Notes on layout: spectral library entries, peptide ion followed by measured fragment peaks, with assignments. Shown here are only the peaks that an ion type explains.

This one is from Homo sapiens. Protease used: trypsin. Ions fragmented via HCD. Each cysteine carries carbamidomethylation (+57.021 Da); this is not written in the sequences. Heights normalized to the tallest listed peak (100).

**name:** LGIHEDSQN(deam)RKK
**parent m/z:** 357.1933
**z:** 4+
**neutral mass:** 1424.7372
#Mass,Intensity %,annotation
102.0559,26,imm. E
110.0722,100,imm. H
129.1031,96,y1-H2O
130.0871,51,y1-NH3
143.1187,78,a2
147.1137,67,y1
171.1142,13,b2
216.1593,11,y3^2
308.1740,18,int GIH
372.2112,10,y6-H2O^2
381.2188,25,y6^2
381.5252,60,y9^3
381.8592,62,y9^3 M+1
382.1374,19,int HED
400.2327,13,int N(deam)RK
431.3077,11,y3
438.2272,38,y11^3
438.5612,49,y11^3 M+1
494.2466,14,y8-H2O^2
503.2546,16,y8^2
528.3309,11,y4-H2O
546.3399,26,y4
562.7802,20,y9-H2O^2
563.2782,22,y9-H2O^2 M+1
571.7844,32,y9^2
//
Chance of being right: 90%
Alternatives: LGIHEDSQ(deam)NRKK (confidence 5%)

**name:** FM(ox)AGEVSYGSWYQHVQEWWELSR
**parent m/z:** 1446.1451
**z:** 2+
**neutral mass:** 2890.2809
#Mass,Intensity %,annotation
110.0713,7,imm. H
120.0811,51,imm. F
136.0759,9,imm. Y
158.0933,8,y1-NH3
159.0775,5,int GE-CO
159.0916,32,imm. W
175.1184,16,y1
187.0719,10,int GE
219.0788,17,int M(ox)A
231.1123,11,b2-CH4SO
251.1017,9,int SY
258.1078,13,int QE
262.1514,13,y2
276.1015,8,int M(ox)AG
295.1098,12,b2
302.1496,9,b3-CH4SO
375.2329,19,y3
405.1425,9,int M(ox)AGE
488.2107,11,b5-CH4SO
504.2781,44,y4
587.2797,20,b6-CH4SO
690.3600,79,y5
876.4350,85,y6
1005.4768,50,y7
1077.5000,14,y16^2
1116.5031,18,y8-NH3
1133.5314,81,y8
1232.5968,38,y9
1369.6671,100,y10
1414.1542,64,prec-CH4SO^2
1479.7214,14,y11-H2O
1480.6984,13,y11-NH3
1497.7317,17,y11
1660.7844,16,y12
//
Chance of being right: 99%

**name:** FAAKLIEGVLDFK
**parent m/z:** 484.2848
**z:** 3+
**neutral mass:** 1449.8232
#Mass,Intensity %,annotation
102.0554,5,imm. E
120.0809,100,imm. F
129.1023,43,y1-H2O
130.0864,9,y1-NH3
147.1126,13,y1
157.0969,3,int GV
185.1647,7,int VL-CO
191.1176,12,a2
199.1806,9,int LI-CO
200.1394,7,int AK
201.1234,11,int LD-CO
213.1596,4,int VL
215.1393,4,int IE-CO
219.1128,6,b2
227.1752,5,int LI
229.1177,5,int LD
243.1320,2,int IE
270.1792,2,int GVL
271.1777,2,int AAK
276.1704,3,y2-H2O
294.1812,22,y2
384.2618,5,int AAKL
409.2084,7,y3
513.3203,2,b5-H2O
522.2942,6,y4
531.3277,3,b5
678.3807,6,y6
807.4221,4,y7
920.5074,4,y8
1033.5930,3,y9
//
Chance of being right: 99%

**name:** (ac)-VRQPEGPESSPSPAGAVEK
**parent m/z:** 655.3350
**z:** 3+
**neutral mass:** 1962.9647
#Mass,Intensity %,annotation
114.0911,22,a1
129.1019,34,y1-H2O
130.0859,27,y1-NH3
147.1129,43,y1
258.1455,45,y2-H2O
276.1558,34,y2
336.1903,12,y7^2
375.2237,21,y3
428.2311,36,y9^2
503.2794,10,y5
555.2753,22,b10^2
638.3000,26,b12-H2O^2
648.3004,100,y14-NH3^2
671.3708,85,y7
691.3524,12,b6-H2O
758.4005,19,y8
759.8665,30,b15^2
855.4571,80,y9
909.4449,19,b18^2
911.9430,62,y18^2
917.4307,74,b8-H2O
1029.5139,23,y11
1091.5067,28,b10-H2O
//
Chance of being right: 90%